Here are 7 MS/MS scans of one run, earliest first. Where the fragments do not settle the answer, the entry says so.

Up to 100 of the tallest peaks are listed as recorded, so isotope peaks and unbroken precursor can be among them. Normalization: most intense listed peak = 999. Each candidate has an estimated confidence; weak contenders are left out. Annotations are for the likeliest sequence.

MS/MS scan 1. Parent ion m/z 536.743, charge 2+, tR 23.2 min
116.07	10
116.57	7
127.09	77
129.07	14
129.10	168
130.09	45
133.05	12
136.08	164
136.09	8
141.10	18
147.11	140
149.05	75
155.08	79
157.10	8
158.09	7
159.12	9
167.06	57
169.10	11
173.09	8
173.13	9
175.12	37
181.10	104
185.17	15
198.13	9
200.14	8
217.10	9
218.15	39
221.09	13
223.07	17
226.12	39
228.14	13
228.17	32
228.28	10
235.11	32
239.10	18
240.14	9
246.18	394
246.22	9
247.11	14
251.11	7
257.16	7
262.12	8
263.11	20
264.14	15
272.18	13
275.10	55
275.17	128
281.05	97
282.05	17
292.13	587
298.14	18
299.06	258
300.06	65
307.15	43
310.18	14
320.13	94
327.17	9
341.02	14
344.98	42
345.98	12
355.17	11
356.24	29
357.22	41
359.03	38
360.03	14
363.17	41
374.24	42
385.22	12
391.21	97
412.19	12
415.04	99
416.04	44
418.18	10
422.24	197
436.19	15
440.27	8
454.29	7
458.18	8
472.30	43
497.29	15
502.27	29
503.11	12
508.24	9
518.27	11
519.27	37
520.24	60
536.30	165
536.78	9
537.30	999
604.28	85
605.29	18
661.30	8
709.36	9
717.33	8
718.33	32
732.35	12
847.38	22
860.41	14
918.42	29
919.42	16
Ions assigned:
y1-H2O: 129.10
y1: 147.11
y5: 604.28
b2: 155.08
a2: 127.09
y1-NH3: 130.09
y2: 307.15
b3: 226.12
y6: 718.33
y7: 847.38
y3: 436.19
Imm-C(cam): 133.05
b4: 355.17
y3-H2O: 418.18
y9++: 508.24
a4: 327.17
a3: 198.13
ID: GPAENPAEC(+57.02)K
Confidence: 90%

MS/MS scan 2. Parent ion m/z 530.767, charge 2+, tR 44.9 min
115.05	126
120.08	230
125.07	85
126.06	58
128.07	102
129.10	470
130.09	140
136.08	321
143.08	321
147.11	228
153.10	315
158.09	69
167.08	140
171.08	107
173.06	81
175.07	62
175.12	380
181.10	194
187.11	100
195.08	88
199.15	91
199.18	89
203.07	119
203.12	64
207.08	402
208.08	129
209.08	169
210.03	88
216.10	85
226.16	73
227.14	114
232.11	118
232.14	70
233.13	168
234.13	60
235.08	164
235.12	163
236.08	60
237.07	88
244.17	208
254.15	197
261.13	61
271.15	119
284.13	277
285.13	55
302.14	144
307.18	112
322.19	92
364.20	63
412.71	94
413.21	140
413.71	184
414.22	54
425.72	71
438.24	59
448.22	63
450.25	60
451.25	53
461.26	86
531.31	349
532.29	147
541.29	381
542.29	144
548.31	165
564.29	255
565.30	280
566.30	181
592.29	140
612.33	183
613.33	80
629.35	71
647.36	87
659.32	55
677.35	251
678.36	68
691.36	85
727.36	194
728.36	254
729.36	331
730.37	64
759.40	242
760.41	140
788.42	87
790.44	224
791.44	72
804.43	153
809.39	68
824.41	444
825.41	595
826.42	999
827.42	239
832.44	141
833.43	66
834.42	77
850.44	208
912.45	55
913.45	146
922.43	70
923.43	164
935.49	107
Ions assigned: nothing assigned
ID: no confident match

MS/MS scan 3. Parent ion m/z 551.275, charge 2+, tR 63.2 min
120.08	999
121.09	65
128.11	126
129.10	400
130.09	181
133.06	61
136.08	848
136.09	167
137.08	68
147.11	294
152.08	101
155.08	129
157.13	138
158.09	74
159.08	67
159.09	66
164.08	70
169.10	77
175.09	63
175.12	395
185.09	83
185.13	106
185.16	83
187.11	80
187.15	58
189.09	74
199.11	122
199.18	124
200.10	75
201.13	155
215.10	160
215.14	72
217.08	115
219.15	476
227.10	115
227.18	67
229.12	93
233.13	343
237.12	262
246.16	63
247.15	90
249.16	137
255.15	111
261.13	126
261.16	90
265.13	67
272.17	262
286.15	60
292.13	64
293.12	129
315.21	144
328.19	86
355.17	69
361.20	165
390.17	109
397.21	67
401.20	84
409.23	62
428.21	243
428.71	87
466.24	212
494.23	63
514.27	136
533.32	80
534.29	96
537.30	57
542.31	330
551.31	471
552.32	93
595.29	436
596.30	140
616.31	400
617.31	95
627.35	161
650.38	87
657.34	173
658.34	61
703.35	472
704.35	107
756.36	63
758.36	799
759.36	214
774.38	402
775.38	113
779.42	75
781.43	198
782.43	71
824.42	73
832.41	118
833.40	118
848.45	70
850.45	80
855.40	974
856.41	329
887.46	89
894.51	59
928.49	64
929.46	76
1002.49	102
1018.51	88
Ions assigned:
Imm-F: 120.08
y6: 855.40
Imm-Y: 136.08
y5: 758.36
a2: 219.15
y4: 595.29
y1: 175.12
y6 isotope: 856.41
y6++: 428.21
y5 isotope: 759.36
y3: 466.24
int. PYE: 390.17
b2: 247.15
y6++ isotope: 428.71
y1-NH3: 158.09
Imm-Y isotope: 137.08
Imm-F isotope: 121.09
y2-NH3: 286.15
ID: VFPYEYQR
Confidence: 75%

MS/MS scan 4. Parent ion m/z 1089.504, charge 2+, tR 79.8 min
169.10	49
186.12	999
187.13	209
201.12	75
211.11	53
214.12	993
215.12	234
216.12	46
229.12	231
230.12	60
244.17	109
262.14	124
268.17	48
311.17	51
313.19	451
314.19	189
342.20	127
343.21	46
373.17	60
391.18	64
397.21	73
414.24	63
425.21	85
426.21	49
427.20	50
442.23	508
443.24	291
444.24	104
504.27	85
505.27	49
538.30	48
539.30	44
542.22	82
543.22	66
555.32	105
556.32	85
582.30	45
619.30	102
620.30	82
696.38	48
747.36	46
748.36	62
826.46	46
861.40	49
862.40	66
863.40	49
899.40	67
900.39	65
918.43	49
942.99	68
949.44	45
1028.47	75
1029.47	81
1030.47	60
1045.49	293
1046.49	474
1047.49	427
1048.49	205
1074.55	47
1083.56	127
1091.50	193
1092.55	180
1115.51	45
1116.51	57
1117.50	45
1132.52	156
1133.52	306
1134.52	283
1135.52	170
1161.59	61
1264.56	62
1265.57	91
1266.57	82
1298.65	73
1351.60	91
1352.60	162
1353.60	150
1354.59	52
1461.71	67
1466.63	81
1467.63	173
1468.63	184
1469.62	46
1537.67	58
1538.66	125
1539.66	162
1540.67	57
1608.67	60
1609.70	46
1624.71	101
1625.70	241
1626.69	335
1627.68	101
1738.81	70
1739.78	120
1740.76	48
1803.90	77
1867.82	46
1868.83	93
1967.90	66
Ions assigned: nothing assigned
ID: unidentified

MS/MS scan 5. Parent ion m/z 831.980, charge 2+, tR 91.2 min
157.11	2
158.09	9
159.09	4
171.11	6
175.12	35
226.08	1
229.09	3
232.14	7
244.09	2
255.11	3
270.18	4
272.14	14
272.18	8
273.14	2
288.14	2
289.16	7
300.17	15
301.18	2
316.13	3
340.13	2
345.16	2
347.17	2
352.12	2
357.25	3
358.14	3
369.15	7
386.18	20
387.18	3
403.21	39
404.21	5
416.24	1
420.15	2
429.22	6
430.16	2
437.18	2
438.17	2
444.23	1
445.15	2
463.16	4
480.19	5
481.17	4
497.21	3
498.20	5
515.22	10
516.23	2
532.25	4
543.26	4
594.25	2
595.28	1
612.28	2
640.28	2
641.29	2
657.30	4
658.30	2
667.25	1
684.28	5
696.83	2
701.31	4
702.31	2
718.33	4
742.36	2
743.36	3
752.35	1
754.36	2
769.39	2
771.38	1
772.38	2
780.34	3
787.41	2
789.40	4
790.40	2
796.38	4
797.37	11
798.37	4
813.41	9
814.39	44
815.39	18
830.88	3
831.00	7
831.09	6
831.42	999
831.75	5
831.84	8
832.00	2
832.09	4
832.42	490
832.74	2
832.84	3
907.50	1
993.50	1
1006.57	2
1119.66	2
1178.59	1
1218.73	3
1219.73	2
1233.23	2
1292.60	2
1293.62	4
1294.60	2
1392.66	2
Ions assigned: nothing assigned
ID: not identified

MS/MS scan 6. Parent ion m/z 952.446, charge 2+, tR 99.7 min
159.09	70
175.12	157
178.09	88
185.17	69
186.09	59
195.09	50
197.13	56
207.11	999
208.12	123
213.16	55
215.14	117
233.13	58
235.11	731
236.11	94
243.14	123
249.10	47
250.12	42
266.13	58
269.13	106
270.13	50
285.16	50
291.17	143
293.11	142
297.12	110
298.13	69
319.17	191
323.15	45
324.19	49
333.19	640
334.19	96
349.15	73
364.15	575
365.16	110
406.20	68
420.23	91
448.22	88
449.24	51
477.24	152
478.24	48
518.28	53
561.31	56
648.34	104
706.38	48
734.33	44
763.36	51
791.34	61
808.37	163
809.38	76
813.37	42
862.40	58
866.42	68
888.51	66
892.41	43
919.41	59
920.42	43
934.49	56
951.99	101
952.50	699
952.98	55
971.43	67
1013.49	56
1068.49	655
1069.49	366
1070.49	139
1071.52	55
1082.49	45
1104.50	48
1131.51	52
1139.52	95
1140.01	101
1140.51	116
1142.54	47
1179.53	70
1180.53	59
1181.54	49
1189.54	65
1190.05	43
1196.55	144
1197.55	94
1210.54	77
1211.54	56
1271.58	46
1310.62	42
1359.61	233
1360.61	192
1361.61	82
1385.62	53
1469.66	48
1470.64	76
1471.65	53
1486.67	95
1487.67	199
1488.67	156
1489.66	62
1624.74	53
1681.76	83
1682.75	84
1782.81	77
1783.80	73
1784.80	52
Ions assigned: nothing assigned
ID: no reliable match
Several fragments fit a peptide of similar m/z: AYELVANYFTGHQYQPYC(+57.02)SIDGTR [z=3] - y1 175.12, b2 235.11, y3 333.19, b3 364.15, y4 448.22, b4 477.24, y8 971.43

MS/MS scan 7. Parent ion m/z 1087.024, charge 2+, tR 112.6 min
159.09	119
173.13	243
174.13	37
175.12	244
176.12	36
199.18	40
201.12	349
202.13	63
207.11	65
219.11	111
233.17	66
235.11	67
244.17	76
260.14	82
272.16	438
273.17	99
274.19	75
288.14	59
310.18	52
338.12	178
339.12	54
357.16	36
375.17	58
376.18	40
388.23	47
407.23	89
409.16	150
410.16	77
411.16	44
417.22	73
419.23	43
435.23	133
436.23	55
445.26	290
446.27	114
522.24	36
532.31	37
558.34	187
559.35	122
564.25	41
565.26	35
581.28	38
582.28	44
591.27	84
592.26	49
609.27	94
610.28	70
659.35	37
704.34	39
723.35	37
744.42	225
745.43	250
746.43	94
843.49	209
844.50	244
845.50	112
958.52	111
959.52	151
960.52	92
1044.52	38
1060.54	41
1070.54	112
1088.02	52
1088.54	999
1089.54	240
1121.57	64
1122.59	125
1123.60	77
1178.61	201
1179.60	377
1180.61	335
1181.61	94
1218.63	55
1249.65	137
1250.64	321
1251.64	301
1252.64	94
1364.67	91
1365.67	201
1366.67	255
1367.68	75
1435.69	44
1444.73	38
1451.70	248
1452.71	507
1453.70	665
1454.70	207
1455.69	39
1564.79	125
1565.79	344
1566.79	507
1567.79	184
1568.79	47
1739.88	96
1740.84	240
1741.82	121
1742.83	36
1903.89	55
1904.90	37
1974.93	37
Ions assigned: nothing assigned
ID: unassigned

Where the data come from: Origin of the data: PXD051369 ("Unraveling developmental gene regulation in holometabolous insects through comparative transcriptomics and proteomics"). In terms of species, the sample is from Bombyx mori. Recorded for this sample: material: whole animal; time: egg, freshly laid (white); stage: egg. For digestion, trypsin was used. Acquisition: HCD on Orbitrap Exploris 480.